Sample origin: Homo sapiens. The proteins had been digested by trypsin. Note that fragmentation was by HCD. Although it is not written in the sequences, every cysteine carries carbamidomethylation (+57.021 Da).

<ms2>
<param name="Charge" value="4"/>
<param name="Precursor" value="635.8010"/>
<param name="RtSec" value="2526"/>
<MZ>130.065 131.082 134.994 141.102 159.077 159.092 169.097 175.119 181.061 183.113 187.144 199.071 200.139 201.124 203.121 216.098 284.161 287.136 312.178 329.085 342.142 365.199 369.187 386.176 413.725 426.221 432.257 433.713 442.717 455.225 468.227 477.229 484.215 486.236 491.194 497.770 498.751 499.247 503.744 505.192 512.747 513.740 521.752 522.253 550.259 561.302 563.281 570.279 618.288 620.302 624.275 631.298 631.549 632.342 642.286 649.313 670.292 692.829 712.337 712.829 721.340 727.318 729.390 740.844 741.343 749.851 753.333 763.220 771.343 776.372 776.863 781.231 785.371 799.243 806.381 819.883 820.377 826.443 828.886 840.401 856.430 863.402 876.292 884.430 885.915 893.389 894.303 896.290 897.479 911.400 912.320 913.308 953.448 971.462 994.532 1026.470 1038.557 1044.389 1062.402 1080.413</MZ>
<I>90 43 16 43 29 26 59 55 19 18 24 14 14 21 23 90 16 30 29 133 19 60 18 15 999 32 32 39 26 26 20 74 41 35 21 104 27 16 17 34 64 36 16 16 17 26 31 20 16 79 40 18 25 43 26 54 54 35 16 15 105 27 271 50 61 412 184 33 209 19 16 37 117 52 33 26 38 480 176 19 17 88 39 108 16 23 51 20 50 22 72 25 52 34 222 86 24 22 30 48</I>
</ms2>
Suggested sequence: RPDDWTLSAGGSGTIYGWGHNHR [99%]
Modifications: none
Elemental formula: C111H158N36O34
Theoretical neutral mass: 2539.1741 Da
Precursor error: +0.3 ppm
Explained intensity: 45%
Bond coverage: 19 of 22
From protein: E3 ubiquitin-protein ligase HERC2 (HERC2, O95714)
Location: 3940-3962
Species: Homo sapiens
Precursor neutral mass: 2539.175 Da
Annotation:
175.12 y1 +R
312.18 y2 +H
426.22 y3 +N
563.28 y4 +H
620.30 y5 +G
806.38 y6 +W
863.40 y7 +G
1026.47 y8 +Y
513.74 y8++
570.28 y9++ +I
649.31 y11++ +GT
692.83 y12++ +S
721.34 y13++ +G
749.85 y14++ +G
785.37 y15++ +A
828.89 y16++ +S
369.19 b3 +RPD
484.22 b4 +D
670.29 b5 +W
771.34 b6 +T
386.18 b6++
884.43 b7 +L
442.72 b7++
971.46 b8 +S
486.24 b8++
521.75 b9++ +A
550.26 b10++ +G
712.34 y13-H2O++
712.83 y13-NH3++
740.84 y14-H2O++
741.34 y14-NH3++
776.37 y15-H2O++
776.86 y15-NH3++
819.88 y16-H2O++
820.38 y16-NH3++
753.33 b6-H2O
433.71 b7-H2O++
953.45 b8-H2O
477.23 b8-H2O++
512.75 b9-H2O++
642.29 b13-NH3++
856.43 a7
631.30 parent-H2O++++
631.55 parent-NH3++++
131.08 int(SA-CO)
159.08 int(SA)
183.11 int(LS-H2O)
201.12 int(LS)
216.10 int(SAG)
159.09 W immonium
522.25 b9++ iso1